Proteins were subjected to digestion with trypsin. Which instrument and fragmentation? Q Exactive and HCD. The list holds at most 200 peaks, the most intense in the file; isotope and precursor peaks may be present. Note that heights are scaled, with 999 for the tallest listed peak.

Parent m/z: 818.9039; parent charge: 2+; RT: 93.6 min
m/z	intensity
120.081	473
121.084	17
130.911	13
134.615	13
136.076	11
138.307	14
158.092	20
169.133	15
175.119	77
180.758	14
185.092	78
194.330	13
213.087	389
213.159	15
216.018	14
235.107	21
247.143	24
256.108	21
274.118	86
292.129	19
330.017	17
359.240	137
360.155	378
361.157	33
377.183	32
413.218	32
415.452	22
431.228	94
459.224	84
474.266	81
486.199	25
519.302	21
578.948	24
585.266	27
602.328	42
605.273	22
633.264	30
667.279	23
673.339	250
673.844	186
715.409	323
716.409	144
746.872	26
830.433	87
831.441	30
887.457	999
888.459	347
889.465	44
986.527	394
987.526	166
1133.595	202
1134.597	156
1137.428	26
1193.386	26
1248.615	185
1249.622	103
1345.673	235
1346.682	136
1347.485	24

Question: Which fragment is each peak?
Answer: 175.119 y1, 359.240 y3, 474.266 y4, 602.328 y5, 715.409 y6, 830.433 y7, 887.457 y8, 986.527 y9, 1133.595 y10, 1248.615 y11, 1345.673 y12, 673.339 y12++, 746.872 y13++, 292.129 b3, 158.092 y1-NH3, 274.118 b3-H2O, 486.199 b5-H2O, 633.264 b6-H2O, 185.092 internal-PD-CO, 213.087 internal-PD, 235.107 internal-SF, 247.143 internal-FV, 360.155 internal-FPD, 459.224 internal-PDFV, 120.081 immonium F, 121.084 immonium F iso1, 361.157 internal-FPD iso1, 673.844 y12++ iso1, 716.409 y6 iso1, 831.441 y7 iso1, 888.459 y8 iso1, 889.465 y8 iso2, 987.526 y9 iso1, 1134.597 y10 iso1, 1249.622 y11 iso1, 1346.682 y12 iso1

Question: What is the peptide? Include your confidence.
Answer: {"GSFPDFVGDLQDALR": 0.99}

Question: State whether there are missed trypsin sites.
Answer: No site was missed.

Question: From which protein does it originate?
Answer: 4-vinyl reductase (THSYN_03715, A0A2K8U3P1), residues 79 to 93.

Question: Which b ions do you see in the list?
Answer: b3.

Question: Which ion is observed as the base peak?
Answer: m/z 887.457 corresponds to y8, i.e. the last 8 residues (GDLQDALR), charge 1+.